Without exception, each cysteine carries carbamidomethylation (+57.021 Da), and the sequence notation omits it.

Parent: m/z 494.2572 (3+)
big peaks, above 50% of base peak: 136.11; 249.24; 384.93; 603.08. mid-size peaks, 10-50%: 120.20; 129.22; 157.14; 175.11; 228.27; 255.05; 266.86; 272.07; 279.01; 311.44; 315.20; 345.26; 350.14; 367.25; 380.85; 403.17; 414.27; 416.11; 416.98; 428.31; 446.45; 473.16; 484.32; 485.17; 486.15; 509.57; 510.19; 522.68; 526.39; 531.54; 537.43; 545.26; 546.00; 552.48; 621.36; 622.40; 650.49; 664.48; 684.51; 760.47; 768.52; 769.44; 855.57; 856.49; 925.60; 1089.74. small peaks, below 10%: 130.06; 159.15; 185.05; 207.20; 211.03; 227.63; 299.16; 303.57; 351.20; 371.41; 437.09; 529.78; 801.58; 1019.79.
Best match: IYDAYSFHVIPR, probability 99%
PTMs: none | Chemical formula: C71H101N17O18 | Calculated mass: 1479.7510 Da | Intensity explained: 51% | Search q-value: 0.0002 | Protein match: Ubiquinone/menaquinone biosynthesis C-methyltransferase UbiE (ubiE, A0AAX3WED8) | Residues: 189-200 | Species: Methylorubrum extorquens | Neutral mass: 1479.750 Da
What each peak is:
- 175.11: y1
- 272.07: y2
- 484.32: y4
- 621.36: y5
- 311.44: y5++
- 768.52: y6
- 384.93: y6++
- 855.57: y7
- 428.31: y7++
- 510.19: y8++
- 1089.74: y9
- 545.26: y9++
- 603.08: y10++
- 684.51: y11++
- 157.14: y1-H2O
- 367.25: y3-H2O
- 249.24: a2
- 120.20: imm(F)
- 136.11: imm(Y)
- 485.17: y4 13C
- 856.49: y7 13C

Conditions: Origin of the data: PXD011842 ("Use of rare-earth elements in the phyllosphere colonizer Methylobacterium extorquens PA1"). organism=Methylorubrum extorquens PA1. Recorded for this sample: strain: PA1; material: bacterial cells. Digestion of the proteins employed trypsin. Tandem mass spectra were obtained on Orbitrap Fusion by means of HCD fragmentation. MS2 resolution: low (0.5 m/z tolerance).